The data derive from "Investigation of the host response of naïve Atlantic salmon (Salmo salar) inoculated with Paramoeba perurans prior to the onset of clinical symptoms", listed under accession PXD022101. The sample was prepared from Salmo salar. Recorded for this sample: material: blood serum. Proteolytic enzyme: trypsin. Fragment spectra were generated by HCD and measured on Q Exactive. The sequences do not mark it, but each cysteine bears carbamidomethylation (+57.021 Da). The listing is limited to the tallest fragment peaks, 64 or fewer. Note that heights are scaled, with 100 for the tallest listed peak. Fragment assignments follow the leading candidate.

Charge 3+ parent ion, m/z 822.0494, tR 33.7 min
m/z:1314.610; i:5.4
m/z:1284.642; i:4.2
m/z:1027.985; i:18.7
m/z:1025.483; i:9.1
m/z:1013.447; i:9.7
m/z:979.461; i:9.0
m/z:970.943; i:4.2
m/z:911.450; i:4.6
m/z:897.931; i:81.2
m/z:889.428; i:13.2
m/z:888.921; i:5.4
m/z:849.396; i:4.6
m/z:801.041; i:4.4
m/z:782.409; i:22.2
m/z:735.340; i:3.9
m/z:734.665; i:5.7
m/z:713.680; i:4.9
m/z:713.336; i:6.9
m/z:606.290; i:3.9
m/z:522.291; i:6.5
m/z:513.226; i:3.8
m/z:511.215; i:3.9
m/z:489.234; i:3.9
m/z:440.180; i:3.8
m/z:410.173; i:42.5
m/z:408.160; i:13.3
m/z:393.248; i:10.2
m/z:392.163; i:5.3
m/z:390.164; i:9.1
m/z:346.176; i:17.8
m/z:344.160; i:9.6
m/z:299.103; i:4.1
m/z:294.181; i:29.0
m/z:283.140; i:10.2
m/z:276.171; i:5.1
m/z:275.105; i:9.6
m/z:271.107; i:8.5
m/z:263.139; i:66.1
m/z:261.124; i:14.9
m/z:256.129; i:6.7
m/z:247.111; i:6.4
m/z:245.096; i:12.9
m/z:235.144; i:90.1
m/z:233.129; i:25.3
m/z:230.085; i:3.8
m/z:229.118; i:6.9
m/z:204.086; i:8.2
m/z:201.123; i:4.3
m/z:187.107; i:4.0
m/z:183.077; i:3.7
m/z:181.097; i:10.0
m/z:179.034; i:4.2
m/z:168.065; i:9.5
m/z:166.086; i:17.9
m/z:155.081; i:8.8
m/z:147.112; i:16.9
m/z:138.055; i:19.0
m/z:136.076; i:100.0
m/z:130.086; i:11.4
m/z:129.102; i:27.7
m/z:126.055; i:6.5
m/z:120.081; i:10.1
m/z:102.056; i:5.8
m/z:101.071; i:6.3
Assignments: 147.112 [y1 +K], 294.181 [y2 +F], 393.248 [y3 +V], 522.291 [y4 +E], 782.409 [y6 +PY], 911.450 [y7 +E], 1025.483 [y8 +N], 849.396 [y14²⁺], 897.931 [y15²⁺ +P], 979.461 [y16²⁺ +Y], 1027.985 [y17²⁺ +P], 263.139 [b2 +YV], 410.173 [b3 +M(ox)], 129.102 [y1-H2O], 130.086 [y1-NH3], 276.171 [y2-H2O], 888.921 [y15-H2O²⁺], 970.943 [y16-NH3²⁺], 346.176 [b3-CH4SO], 392.163 [b3-H2O], 606.290 [b5-CH4SO], 235.144 [a2], 155.081 [int. PG], 201.123 [int. EV-CO], 229.118 [int. EV], 233.129 [int. PY-CO], 245.096 [int. M(ox)P], 247.111 [int. VM(ox)], 261.124 [int. PY], 283.140 [int. PGQ], 344.160 [int. VM(ox)P], 390.164 [int. EPY], 408.160 [int. M(ox)PY], 489.234 [int. PYEV], 513.226 [int. PGQTE], 101.071 [imm. Q], 102.056 [imm. E], 120.081 [imm. F], 136.076 [imm. Y]
Putative peptide: YVM(ox)PYPGQTEEKNEPYEVFK [very strong]
Mods: oxidation on M3; Mass error: -1.6 ppm; Explained intensity: 80%; Bonds covered: 12 of 19; Protein match: Alpha-2-macroglobulin (LOC106580921, A0A1S3NRT6); Species: Salmo salar; Neutral mass: 2463.126 Da; Order not fixed by the main ion series: Y1-V2, G7-K12, P15-Y16